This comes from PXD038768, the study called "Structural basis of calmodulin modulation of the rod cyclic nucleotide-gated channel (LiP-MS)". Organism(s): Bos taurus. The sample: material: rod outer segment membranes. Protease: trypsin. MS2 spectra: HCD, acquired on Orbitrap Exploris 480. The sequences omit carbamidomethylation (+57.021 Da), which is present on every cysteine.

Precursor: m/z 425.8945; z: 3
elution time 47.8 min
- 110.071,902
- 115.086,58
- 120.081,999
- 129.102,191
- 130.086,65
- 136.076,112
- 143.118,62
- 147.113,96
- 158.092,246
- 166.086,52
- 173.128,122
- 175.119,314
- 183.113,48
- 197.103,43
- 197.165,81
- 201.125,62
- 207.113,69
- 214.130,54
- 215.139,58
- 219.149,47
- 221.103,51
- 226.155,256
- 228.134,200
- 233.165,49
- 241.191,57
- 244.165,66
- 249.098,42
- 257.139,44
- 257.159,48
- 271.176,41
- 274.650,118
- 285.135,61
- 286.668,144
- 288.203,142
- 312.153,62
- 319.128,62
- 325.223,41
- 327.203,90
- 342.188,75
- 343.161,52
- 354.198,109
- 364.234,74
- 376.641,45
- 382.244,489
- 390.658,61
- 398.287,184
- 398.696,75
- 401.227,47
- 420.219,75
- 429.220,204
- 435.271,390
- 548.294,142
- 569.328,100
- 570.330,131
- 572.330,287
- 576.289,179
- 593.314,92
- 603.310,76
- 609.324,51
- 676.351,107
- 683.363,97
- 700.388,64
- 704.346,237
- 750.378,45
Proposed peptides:
1. GRQSFQHFLR 0.99
Modified residues: none; Molecular formula: C57H86N20O14; Intensity explained: 56%; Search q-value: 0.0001; Protein match: Regulator of G-protein signaling 9 (RGS9, O46469); Protein positions: 309-318; Organism: Bos taurus; Stretches of unproven order: G1-R2
Fragment annotation:
- 110.071: immonium H
- 120.081: immonium F
- 158.092: y1-NH3
- 175.119: y1
- 197.103: b2-NH3
- 214.130: b2
- 257.139: internal HF-CO
- 271.176: y2-NH3
- 285.135: internal HF
- 286.668: y4^2
- 288.203: y2
- 342.188: b3
- 401.227: a4
- 420.219: precursor-NH3^3
- 429.220: b4
- 435.271: y3
- 548.294: a5
- 572.330: y4
- 576.289: b5
- 676.351: a6
- 683.363: y5-NH3
- 700.388: y5
- 704.346: b6